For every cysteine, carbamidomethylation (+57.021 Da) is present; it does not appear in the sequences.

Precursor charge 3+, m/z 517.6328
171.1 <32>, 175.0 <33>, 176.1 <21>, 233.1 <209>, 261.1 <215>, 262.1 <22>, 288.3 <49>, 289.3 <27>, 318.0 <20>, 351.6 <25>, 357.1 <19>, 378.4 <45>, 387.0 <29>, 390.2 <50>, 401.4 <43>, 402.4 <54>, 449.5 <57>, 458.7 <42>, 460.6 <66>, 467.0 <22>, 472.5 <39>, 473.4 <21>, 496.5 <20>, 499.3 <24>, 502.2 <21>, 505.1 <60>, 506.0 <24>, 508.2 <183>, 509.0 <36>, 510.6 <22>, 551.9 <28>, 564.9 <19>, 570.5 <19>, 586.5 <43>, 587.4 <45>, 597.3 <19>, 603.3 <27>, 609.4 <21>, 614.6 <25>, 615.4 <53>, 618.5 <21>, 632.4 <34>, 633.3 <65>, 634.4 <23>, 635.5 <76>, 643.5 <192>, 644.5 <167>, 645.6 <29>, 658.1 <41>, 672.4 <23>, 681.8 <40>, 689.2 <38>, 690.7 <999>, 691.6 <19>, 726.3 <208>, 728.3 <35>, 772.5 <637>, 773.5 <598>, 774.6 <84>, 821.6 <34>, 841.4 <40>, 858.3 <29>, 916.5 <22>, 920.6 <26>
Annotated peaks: 378.4 (y4) | 449.5 (y5 +A) | 635.5 (y6 +W) | 821.6 (y8 +GE) | 690.7 (y13²⁺) | 726.3 (y14²⁺ +A) | 171.1 (b2 +VA) | 916.5 (b9) | 587.4 (b11²⁺ +WA)
Candidates, best first:
- VADAK(+4.03)QLGEWAGLGK(+4.03), firm, 99%
Monoisotopic mass: 1549.8704 Da | Error: +4.0 ppm | Intensity explained: 29% | Backbone bonds with an ion: 6 of 14 | Protein match: Small ribosomal subunit protein eS12 (RPS12, P48589) | Observed mass: 1549.877 Da

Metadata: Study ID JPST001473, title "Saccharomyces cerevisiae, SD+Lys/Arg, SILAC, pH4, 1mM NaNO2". Sample organism: Saccharomyces cerevisiae. Experimental condition: material: whole cells; medium: SD medium pH 4.0 with arginine and lysine; time: 1 h; extract: SDS-PAGE gel slice, trypsin digest; silac mix: light untreated control and heavy 1 mM NaNO2. Digestion protease: trypsin. MS2 spectra: CID, acquired on LTQ Orbitrap. Fragment masses are of low resolution, good to about 0.5 m/z.